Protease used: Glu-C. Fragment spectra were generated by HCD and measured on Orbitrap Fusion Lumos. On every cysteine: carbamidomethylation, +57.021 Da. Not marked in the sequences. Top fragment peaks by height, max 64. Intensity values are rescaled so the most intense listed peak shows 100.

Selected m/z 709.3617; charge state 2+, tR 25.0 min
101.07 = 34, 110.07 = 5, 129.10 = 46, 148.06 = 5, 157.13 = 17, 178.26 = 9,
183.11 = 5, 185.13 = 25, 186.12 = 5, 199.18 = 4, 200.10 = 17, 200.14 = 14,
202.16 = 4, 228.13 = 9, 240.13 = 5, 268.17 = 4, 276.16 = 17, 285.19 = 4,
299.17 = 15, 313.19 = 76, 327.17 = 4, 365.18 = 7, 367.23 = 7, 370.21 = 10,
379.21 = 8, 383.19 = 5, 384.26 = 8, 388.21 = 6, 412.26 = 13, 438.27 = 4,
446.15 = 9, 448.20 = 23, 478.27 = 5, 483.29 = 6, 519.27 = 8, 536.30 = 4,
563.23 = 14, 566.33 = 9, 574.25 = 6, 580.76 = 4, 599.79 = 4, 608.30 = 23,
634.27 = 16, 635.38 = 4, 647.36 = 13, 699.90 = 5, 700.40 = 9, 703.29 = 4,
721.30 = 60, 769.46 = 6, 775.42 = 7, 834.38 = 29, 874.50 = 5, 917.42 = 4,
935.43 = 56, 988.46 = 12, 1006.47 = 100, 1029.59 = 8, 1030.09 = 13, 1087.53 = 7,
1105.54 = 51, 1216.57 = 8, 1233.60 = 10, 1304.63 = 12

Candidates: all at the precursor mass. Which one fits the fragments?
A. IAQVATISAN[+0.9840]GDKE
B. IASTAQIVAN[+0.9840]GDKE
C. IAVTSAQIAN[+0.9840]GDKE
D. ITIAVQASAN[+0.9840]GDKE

A = IAQVATISAN[+0.9840]GDKE.

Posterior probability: 0.99
Ion assignments:
1006.47  y(10)
313.19  b(3)
721.30  y(7)
935.43  y(9)
1105.54  y(11)
101.07  imm Q
834.38  y(8)
185.13  b(2)
448.20  y(4)
608.30  y(12)-H2O++
276.16  y(2)
200.10  int(AQ)
157.13  a(2)
634.27  y(6)
299.17  int(AQV)
200.14  int(QV-CO)
563.23  y(5)
412.26  b(4)
1304.63  y(13)
988.46  y(10)-H2O
370.21  int(AQVA)
1233.60  y(12)
228.13  int(QV)
566.33  b(6)-H2O
1216.57  y(12)-NH3
384.26  a(4)
1087.53  y(11)-H2O
483.29  b(5)
148.06  y(1)
917.42  y(9)-H2O
703.29  y(7)-H2O
285.19  a(3)